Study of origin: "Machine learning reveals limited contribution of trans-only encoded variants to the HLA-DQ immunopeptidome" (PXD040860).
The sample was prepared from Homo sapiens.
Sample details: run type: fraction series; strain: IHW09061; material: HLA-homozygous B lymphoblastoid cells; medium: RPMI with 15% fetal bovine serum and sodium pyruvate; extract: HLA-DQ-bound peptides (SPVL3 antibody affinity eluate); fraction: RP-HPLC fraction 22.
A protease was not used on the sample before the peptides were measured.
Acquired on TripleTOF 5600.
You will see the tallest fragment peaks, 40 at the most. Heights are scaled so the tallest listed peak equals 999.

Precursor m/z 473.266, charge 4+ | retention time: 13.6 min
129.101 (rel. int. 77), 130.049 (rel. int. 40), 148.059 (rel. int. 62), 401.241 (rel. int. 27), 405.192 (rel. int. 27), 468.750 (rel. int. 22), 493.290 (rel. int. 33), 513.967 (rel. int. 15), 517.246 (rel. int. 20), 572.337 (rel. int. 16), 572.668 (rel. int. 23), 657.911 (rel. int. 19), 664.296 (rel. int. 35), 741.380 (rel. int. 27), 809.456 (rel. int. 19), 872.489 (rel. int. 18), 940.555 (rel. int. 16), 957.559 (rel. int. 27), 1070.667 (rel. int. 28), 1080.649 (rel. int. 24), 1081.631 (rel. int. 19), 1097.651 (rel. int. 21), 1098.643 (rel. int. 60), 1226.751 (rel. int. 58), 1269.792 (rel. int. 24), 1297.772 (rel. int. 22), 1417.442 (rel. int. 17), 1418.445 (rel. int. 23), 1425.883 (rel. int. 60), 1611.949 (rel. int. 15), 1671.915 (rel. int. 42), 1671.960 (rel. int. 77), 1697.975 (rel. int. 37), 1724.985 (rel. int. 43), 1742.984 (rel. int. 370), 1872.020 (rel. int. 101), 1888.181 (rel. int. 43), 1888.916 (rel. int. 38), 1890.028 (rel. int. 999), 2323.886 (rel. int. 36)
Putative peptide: EVSRLRMLLKAKMDAE (prob. 99%)
Modifications: none | Calculated monoisotopic mass: 1889.0227 Da | Backbone bonds with an ion: 8 of 15 | From protein: Nucleobindin-1 (NUCB1, Q02818) | Taxon: Homo sapiens | Order taken from the database: E1-M7, M13-D14
Labelled peaks: y1-18 (130.049), y1 (148.059), int LRM (401.241), p-18^4+ (468.750), b8^2+ (493.290), y6 (664.296), b7 (872.489), a9 (1070.667), b9-18 (1080.649), b9-17 (1081.631), b9 (1098.643), b10 (1226.751), a11 (1269.792), b11 (1297.772), b12 (1425.883), b14 (1671.960), b15-18 (1724.985), b15 (1742.984), p (1890.028)